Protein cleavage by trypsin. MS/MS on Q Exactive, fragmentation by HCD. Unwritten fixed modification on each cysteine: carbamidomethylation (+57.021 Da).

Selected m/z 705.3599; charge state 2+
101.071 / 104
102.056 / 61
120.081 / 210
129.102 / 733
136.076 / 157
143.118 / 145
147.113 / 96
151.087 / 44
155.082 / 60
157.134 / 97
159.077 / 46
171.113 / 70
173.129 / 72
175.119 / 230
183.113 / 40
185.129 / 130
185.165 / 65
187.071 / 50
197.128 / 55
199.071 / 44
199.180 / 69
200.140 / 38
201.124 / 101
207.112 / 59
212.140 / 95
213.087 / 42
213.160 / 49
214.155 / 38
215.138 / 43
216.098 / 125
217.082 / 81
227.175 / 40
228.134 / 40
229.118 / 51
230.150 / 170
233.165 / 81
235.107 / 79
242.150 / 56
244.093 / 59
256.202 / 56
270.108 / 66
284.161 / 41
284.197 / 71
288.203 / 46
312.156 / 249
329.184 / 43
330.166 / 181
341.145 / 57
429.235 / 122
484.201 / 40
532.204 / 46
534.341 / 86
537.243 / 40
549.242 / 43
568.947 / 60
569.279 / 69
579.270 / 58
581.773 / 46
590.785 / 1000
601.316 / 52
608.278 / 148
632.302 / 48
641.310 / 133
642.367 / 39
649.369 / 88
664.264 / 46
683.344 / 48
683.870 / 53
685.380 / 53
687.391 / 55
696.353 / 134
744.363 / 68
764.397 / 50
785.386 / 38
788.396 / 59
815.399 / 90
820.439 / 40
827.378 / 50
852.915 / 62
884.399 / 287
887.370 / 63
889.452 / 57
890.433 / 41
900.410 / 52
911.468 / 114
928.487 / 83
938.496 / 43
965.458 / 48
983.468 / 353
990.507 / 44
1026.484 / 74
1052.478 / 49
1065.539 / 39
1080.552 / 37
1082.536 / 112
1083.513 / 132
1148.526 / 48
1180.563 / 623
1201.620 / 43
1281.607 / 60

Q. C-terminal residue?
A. R (arginine).

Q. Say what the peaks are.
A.
175.12 → y1 +R
288.20 → y2 +L
534.34 → y4 +FV
649.37 → y5 +D
764.40 → y6 +D
911.47 → y7 +F
1026.48 → y8 +D
1083.51 → y9 +G
1180.56 → y10 +P
590.79 → y10++
1281.61 → y11 +T
641.31 → y11++
230.15 → b2 +KT
632.30 → y11-H2O++
212.14 → b2-H2O
696.35 → parent-H2O++
270.11 → PGD internal
532.20 → PGDFD internal
120.08 → Imm-F

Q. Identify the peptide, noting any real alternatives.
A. {"KTPGDFDDFVLR": "99%"}
Looks chimeric with: DTLVVGDDTFTTK, charge 2, m/z 706.35; its peaks: y1 147.11, b2 217.08, b3 330.17, b4 429.24, y7 827.38, y8 884.40, y9 983.47, y10 1082.54